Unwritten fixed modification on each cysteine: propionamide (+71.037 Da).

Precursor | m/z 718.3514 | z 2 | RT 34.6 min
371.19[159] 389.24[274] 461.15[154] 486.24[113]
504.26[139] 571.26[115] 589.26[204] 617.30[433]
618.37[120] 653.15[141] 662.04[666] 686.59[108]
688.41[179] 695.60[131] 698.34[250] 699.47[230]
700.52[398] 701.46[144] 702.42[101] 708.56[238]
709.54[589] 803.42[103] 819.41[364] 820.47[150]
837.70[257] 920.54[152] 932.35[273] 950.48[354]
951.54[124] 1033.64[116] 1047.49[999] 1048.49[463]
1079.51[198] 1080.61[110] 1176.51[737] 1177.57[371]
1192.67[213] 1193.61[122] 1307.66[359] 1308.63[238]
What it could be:
- KDIEMVSEDEKI (prob. 99%)
Modified residues: none | Elemental formula: C60H102N14O24S | Calculated monoisotopic mass: 1434.6912 Da | Error: -2.1 ppm | Share of listed intensity explained: 72% | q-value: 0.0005
Labelled peaks:
mz,ion
389.24,y3
504.26,y4
819.41,y7
950.48,y8
1079.51,y9
1192.67,y10
1307.66,y11
486.24,b4
617.30,b5
803.42,b7
932.35,b8
1047.49,b9
1176.51,b10
371.19,y3-H2O
698.34,b6-H2O
688.41,a6
589.26,a5 or b10²⁺
709.54,parent-H2O²⁺
618.37,b5 M+1
820.47,y7 M+1
951.54,y8 M+1
1048.49,b9 M+1
1080.61,y9 M+1
1177.57,b10 M+1
1193.61,y10 M+1
1308.63,y11 M+1

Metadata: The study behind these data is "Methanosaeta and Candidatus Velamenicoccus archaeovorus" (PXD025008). Sample details: run type: fraction series; organism: Methanosaeta and Candidatus Velamenicoccus archaeovorus (enrichment culture); material: cells; medium: methanogenic medium with limonene as carbon source; fraction: gel slice 10. Digested with trypsin. The instrument was LTQ Orbitrap Velos, and the fragmentation method was CID. Fragment tolerance: 0.5 m/z.